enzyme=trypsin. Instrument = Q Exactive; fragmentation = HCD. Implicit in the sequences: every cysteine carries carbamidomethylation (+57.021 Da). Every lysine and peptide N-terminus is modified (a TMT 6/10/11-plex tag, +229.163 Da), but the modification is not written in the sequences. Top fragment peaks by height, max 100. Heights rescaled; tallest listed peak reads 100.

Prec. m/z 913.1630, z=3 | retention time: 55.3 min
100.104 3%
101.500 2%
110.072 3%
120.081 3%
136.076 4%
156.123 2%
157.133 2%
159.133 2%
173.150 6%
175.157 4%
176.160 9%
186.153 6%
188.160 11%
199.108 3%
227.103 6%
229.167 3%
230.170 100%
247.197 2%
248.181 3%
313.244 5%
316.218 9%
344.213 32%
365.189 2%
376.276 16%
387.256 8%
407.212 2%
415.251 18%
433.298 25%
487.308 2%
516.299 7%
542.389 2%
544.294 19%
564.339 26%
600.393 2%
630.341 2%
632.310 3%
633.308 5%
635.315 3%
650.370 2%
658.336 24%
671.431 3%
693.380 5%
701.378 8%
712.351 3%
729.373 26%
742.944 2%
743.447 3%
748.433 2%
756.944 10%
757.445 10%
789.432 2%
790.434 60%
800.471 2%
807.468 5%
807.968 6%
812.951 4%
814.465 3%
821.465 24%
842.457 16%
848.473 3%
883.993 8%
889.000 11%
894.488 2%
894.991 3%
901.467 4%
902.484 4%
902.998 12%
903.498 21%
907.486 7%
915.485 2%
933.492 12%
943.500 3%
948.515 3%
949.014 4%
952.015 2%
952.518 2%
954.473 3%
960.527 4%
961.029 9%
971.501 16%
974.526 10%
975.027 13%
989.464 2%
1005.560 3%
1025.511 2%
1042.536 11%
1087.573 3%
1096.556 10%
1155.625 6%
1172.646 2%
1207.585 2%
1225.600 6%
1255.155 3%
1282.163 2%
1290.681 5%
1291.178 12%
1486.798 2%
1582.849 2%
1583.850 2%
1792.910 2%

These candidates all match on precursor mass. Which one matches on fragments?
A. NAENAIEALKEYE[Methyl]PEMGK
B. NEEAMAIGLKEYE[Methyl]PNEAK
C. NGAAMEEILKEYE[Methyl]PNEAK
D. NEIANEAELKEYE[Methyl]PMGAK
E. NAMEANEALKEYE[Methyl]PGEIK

A, namely NAENAIEALKEYE[Methyl]PEMGK. Series b and y, matched ions: 26 for A, 3 for B, 3 for C, 4 for D and 4 for E.

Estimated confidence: 90%
Labelled peaks: 136.076 [Imm-Y], 199.108 [internal-PE-28], 227.103 [internal-PE], 230.170 [tag ion], 316.218 [a1], 344.213 [b1], 376.276 [y1], 387.256 [a2], 415.251 [b2], 433.298 [y2], 487.308 [internal-KE], 516.299 [a3], 542.389 [internal-ALK], 544.294 [b3], 564.339 [y3], 600.393 [internal-LKE], 630.341 [a4], 650.370 [internal-KEY], 658.336 [b4], 671.431 [internal-EALK], 693.380 [y4], 701.378 [a5], 712.351 [b5-17], 729.373 [b5], 748.433 [b10-17^2], 756.944 [b10^2], 757.445 [b10^2+i], 790.434 [y5], 812.951 [b11-17^2], 814.465 [a6], 821.465 [b11^2], 842.457 [b6], 848.473 [y10^2], 883.993 [y11^2], 894.488 [b12-17^2], 894.991 [b12-17^2+i], 902.998 [b12^2], 903.498 [b12^2+i], 907.486 [prec-17^3], 915.485 [y6-18], 933.492 [y6], 943.500 [a7], 948.515 [y12^2], 949.014 [y12^2+i], 954.473 [b7-17], 971.501 [b7], 974.526 [b13^2], 975.027 [b13^2+i], 1025.511 [b8-17], 1042.536 [b8], 1087.573 [b15^2], 1096.556 [y7], 1155.625 [b9], 1207.585 [y8-18], 1225.600 [y8], 1582.849 [y9], 1583.850 [y9+i]